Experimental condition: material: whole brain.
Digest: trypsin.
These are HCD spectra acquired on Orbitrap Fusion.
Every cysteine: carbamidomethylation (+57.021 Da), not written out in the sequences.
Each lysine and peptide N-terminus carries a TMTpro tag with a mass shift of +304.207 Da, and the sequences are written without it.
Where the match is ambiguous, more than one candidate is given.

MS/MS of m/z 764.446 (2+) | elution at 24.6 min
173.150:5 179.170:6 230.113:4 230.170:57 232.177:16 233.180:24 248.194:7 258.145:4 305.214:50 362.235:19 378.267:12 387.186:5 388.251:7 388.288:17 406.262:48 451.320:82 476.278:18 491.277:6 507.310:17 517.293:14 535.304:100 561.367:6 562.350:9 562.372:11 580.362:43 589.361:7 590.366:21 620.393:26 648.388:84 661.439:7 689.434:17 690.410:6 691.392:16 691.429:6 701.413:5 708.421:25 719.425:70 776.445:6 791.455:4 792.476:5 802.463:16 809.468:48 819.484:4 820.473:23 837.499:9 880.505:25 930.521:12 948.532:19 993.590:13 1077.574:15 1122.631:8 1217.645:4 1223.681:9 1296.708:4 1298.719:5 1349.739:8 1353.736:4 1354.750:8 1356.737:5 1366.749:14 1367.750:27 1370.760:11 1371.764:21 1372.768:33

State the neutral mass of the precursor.
(m/z − 1.00728) × 2 = 1526.877 Da.

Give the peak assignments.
[(230.113, "internal-TQ"), (305.214, "whole tag"), (378.267, "a1"), (406.262, "b1"), (451.320, "y1"), (507.310, "a2"), (517.293, "b2-H2O"), (535.304, "b2"), (562.350, "y2-H2O"), (580.362, "y2"), (620.393, "a3"), (648.388, "b3"), (690.410, "y3-H2O"), (691.392, "y3-NH3"), (691.429, "a4"), (701.413, "b4-H2O"), (708.421, "y3"), (719.425, "b4"), (791.455, "y4-H2O"), (792.476, "a5"), (802.463, "b5-H2O"), (809.468, "y4"), (820.473, "b5"), (880.505, "y5"), (930.521, "b6-H2O"), (948.532, "b6"), (993.590, "y6"), (1077.574, "b7"), (1122.631, "y7")]

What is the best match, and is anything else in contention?
1. TELATQEK - confident

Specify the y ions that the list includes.
y1, y2, y3, y4, y5, y6 and y7.

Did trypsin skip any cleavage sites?
It has none.

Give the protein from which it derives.
Plectin (Plec, P30427), residues 2560 to 2567.